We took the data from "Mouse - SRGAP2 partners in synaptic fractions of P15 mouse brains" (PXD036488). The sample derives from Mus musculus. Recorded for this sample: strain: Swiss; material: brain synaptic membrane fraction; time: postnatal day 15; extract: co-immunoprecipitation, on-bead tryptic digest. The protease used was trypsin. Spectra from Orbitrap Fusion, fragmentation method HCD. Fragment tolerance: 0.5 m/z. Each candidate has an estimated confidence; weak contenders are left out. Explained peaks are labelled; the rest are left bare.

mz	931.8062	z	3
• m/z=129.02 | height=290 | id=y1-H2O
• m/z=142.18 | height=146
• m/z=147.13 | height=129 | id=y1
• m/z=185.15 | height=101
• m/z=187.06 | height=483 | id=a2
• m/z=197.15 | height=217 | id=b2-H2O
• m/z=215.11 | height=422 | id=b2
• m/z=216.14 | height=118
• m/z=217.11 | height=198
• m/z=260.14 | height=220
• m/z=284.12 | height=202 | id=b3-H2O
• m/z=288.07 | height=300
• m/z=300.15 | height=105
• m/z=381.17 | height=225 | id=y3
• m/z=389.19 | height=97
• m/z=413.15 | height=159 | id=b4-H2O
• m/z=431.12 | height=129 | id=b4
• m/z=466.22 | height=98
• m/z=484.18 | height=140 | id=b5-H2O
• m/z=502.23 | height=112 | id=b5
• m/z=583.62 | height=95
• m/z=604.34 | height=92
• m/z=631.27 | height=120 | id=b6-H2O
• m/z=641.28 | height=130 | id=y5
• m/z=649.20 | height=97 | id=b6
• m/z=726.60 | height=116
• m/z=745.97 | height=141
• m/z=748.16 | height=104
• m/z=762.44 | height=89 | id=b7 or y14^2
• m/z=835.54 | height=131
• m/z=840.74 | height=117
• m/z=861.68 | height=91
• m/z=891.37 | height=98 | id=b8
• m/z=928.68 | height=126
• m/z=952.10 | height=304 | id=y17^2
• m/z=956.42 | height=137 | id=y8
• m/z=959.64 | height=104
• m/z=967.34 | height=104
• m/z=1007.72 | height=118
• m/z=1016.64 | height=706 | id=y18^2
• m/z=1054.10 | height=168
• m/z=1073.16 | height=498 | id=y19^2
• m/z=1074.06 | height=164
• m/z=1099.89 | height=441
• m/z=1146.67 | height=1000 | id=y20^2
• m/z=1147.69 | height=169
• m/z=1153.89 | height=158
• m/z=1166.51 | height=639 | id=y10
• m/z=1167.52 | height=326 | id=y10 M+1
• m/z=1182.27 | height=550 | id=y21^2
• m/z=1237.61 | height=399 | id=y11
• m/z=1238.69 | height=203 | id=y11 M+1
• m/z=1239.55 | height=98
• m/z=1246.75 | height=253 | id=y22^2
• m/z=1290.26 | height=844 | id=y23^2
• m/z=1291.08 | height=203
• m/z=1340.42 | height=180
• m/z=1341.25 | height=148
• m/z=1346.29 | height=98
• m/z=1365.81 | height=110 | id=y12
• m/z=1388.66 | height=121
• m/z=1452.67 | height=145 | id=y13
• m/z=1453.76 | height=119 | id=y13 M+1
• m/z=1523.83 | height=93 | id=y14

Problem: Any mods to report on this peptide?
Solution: No, there is none to report.

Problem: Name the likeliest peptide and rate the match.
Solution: LTSEAFIETMFASKAPIDEAFLYAK
How sure: 0.99